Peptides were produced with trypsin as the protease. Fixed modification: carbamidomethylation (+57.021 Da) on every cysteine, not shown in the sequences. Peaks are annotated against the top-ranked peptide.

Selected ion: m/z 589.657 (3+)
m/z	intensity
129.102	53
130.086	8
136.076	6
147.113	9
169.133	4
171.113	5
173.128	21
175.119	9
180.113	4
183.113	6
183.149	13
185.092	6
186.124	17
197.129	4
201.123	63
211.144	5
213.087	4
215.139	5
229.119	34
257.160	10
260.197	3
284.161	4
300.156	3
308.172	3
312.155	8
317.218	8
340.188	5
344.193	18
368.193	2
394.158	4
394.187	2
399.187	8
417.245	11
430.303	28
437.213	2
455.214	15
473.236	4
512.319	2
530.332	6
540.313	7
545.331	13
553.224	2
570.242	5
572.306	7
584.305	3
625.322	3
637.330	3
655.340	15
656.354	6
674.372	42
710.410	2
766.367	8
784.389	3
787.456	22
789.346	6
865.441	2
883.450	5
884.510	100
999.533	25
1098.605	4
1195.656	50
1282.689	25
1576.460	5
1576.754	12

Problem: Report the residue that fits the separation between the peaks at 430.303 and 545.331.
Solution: With a residue mass of 115.027, aspartate (D) matches the gap of 115.028.

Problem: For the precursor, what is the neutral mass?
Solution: A neutral mass of 1765.949 Da follows from (m/z − 1.00728) × 3.

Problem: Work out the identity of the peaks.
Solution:
y_1 +K	147.113
y_2 +L	260.197
y_3 +G	317.218
y_4 +L	430.303
y_5 +D	545.331
y_6 +E	674.372
y_7 +I	787.456
y_8 +P	884.510
y_9 +D	999.533
y_10 +V	1098.605
y_11 +P	1195.656
y_12 +S	1282.689
b_2 +VE	229.119
b_3 +A	300.156
b_6 +GKS	572.306
b_9 +PVD	883.450
y_1-H2O	129.102
y_1-NH3	130.086
b_9-H2O	865.441
a_2	201.123
internal PV-CO	169.133
internal LG	171.113
internal PI-CO	183.149
internal SP	185.092
internal GK	186.124
internal PV	197.129
internal PI	211.144
internal DP	213.087
internal AGK	257.160
internal SPV	284.161
internal PVD	312.155
internal PIE	340.188
internal AGKS	344.193
internal SPVD	399.187
internal DPIE	455.214
internal PIEDLG	625.322

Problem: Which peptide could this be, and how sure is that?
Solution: VEAGKSPVDPIEDLGLK
Confidence: confident

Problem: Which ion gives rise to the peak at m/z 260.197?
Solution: m/z 260.197 is due to y_2, that is, the last 2 residues (LK), charge 1+.